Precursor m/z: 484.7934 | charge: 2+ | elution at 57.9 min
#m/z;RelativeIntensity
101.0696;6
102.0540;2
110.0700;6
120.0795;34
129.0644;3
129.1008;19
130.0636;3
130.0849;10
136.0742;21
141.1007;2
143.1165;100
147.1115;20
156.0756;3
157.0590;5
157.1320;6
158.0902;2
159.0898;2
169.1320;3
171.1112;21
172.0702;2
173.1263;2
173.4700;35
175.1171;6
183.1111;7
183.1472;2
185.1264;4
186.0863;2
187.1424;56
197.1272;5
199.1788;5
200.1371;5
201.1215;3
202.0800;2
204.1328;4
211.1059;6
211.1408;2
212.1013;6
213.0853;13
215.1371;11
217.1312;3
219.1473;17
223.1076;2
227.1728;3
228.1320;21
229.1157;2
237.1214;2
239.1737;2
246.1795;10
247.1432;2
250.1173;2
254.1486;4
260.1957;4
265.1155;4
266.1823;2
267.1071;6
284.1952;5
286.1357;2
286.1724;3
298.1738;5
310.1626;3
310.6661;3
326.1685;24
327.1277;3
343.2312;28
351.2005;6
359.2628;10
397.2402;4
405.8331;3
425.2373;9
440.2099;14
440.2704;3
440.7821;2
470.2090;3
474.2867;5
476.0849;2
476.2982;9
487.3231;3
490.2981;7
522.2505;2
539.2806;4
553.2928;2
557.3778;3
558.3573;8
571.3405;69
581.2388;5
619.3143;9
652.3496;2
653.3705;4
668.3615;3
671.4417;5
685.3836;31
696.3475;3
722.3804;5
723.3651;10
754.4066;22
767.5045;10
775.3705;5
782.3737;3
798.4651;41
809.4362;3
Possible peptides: {"GILNPDIVK": "near certain"}
Mods: none; Chemical formula: C44H77N11O13; Order taken from the database: G1-I2
Assigned peaks:
129.1008  y1-H2O
130.0849  y1-NH3
143.1165  a2
147.1115  y1
171.1112  b2
246.1795  y2
266.1823  b3-H2O
284.1952  b3
286.1724  y5++
326.1685  internal PDI
327.1277  internal NPD
359.2628  y3
425.2373  internal PDIV
440.2099  internal LNPD
474.2867  y4
571.3405  y5
668.3615  y6-NH3
685.3836  y6
798.4651  y7

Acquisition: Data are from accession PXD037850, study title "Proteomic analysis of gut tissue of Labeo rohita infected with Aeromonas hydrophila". The material is from Labeo rohita. Experimental condition: material: intestine tissue; treatment: vehicle (PBS injection); time: 48 hours post infection. Cleaved with trypsin. Fragmentation: HCD; instrument: Orbitrap Fusion.